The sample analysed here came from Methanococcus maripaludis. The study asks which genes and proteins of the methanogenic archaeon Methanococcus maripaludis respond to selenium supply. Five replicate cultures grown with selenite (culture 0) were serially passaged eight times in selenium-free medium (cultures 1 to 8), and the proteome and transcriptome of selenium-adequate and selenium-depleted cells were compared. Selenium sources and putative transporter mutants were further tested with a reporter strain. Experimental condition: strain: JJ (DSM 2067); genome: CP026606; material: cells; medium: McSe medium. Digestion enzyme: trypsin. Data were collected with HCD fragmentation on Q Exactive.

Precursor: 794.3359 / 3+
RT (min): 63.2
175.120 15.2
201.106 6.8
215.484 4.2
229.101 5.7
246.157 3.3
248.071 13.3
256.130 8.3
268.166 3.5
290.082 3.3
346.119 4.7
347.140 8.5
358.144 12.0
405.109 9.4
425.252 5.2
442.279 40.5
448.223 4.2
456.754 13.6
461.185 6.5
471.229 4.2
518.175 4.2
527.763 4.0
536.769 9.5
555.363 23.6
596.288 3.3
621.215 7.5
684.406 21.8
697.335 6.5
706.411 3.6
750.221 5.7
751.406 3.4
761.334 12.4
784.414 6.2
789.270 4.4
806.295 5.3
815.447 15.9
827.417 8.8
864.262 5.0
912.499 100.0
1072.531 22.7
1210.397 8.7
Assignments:
175.12  y1
201.11  internal-PM-CO
229.10  internal-PM
246.16  y2
248.07  b2
268.17  internal-PVA
290.08  internal-C[+57.0215]E
346.12  internal-C[+57.0215]GQ
347.14  b3
358.14  internal-PME
405.11  internal-C[+57.0215]ED
425.25  y4-NH3
442.28  y4
456.75  y8^2
461.19  b4
471.23  internal-PMEI
518.18  internal-C[+57.0215]PME
527.76  y9-H2O^2
536.77  y9^2
555.36  y5
621.22  b5
684.41  y6
789.27  b7-NH3
806.30  b7
815.45  y7
912.50  y8
1072.53  y9
1210.40  b10
Top hit: SC[+57.0215]VNC[+57.0215]GQC[+57.0215]EDVC[+57.0215]PMEIPVAR 0.99
Modifications: carbamidomethylation on C2, carbamidomethylation on C5, carbamidomethylation on C8 and carbamidomethylation on C12; Monoisotopic mass: 2379.9738 Da; Intensity explained: 84%; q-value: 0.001; Protein's organism: Methanococcus maripaludis; Precursor neutral mass: 2379.986 Da; Stretches of unproven order: S1-C2, G6-Q7, C8-D10, P17-V18